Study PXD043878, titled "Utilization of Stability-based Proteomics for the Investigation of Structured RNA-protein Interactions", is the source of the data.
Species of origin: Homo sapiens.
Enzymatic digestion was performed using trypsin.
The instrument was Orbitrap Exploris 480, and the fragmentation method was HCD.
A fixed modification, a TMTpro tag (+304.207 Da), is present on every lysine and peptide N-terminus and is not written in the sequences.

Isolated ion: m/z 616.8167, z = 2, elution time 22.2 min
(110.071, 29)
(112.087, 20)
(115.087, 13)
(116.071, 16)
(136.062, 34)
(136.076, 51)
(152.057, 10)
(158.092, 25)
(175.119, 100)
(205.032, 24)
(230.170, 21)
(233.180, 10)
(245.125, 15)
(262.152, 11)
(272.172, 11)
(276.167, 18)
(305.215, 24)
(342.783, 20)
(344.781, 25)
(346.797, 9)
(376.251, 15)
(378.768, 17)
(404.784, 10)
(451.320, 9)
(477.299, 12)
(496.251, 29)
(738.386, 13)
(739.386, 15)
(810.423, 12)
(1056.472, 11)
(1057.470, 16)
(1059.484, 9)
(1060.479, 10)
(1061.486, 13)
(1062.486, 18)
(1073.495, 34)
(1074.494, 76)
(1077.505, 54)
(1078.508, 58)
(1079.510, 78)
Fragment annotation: y1 175.119, y2 262.152, y4 496.251, b1 376.251, b2 477.299, y1-17 158.092, y2-17 245.125, Imm-R-17 112.087, Imm-Y 136.076, cleaved tag 305.215
Possible peptides:
1. ATMEAYSR (very strong, 99%)
Chemical formula: C46[13C]7H86N12[15N]2O17S | Theoretical neutral mass: 1231.6192 Da | Mass error: -0.3 ppm | Protein's organism: Homo sapiens